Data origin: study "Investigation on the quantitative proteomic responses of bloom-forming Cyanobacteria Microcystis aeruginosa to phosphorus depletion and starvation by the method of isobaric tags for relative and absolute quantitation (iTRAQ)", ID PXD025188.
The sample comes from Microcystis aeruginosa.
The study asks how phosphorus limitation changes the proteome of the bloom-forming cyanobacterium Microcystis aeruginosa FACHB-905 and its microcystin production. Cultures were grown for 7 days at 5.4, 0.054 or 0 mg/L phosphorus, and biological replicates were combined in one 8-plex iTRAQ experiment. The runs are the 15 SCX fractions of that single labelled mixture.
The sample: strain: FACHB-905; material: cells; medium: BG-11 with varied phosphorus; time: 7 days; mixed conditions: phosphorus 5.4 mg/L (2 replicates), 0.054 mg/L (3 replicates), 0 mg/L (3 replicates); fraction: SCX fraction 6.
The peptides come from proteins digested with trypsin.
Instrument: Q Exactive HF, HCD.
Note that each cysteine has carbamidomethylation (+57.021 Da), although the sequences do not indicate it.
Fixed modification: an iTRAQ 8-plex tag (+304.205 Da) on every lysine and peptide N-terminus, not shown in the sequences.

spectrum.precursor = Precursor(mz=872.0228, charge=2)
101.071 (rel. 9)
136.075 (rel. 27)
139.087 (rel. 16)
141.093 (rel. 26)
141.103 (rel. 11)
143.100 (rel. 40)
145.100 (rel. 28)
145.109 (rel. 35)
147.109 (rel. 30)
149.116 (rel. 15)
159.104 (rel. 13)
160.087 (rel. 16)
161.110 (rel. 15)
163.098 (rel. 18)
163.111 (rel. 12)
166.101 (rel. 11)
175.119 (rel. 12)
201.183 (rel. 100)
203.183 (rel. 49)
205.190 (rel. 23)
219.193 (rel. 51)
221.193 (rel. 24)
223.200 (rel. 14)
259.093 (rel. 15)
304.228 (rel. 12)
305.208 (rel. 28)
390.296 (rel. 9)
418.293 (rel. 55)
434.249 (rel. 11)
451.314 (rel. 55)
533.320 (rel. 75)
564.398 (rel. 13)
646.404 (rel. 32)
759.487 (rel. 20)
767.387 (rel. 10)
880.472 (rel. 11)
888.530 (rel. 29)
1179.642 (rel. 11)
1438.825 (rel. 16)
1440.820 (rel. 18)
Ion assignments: 101.071 imm(Q) | 136.075 imm(Y) | 305.208 intact tag | 390.296 a1 | 418.293 b1 | 451.314 y1 | 533.320 b2 | 564.398 y2 | 646.404 b3 | 759.487 b4 | 888.530 b5 | 1179.642 b7
Shortlist:
1) LDLLEYQLK: near certain
Calculated monoisotopic mass: 1742.0439 Da
Mass error: -7.4 ppm
Explained intensity: 36%
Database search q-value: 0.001
Measured neutral mass: 1742.031 Da